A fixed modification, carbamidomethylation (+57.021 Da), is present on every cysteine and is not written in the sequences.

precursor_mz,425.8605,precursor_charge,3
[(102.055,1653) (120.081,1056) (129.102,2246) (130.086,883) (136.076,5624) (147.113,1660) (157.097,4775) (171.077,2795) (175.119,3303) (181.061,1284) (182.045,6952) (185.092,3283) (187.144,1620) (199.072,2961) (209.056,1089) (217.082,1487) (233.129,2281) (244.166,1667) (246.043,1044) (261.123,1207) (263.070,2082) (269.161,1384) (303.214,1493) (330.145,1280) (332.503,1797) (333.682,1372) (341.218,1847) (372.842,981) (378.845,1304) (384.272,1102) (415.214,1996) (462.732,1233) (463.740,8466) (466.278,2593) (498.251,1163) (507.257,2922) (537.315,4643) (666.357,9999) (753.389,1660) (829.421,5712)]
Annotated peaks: 175.119 -> y1 +R; 303.214 -> y2 +K; 466.278 -> y3 +Y; 537.315 -> y4 +A; 269.161 -> y4 2+; 666.357 -> y5 +E; 333.682 -> y5 2+; 829.421 -> y6 +Y; 415.214 -> y6 2+; 463.740 -> y7 2+ +P; 507.257 -> y8 2+ +S; 263.070 -> b2 +DM[Oxidation]; 498.251 -> y8-H2O 2+; 199.072 -> b2-CH4SO; 157.097 -> internal-SP-CO; 185.092 -> internal-SP; 233.129 -> internal-PY-CO; 261.123 -> internal-PY; 102.055 -> imm. E; 136.076 -> imm. Y
Best candidate: DM[Oxidation]SPYEAYKR (99%)
Modifications: oxidation on M2
Formula: C55H82N14O19S
Calculated monoisotopic mass: 1274.5601 Da
Precursor mass error: -0.4 ppm
Share of listed intensity explained: 66%
Bonds covered: 8 of 9
Observed mass: 1274.560 Da
Order not fixed by the main ion series: D1-M2

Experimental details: The sample was obtained from Homo sapiens. The sample: material: saliva; clinical group: healthy; fraction: 7. Digested with trypsin. Fragmentation technique: HCD.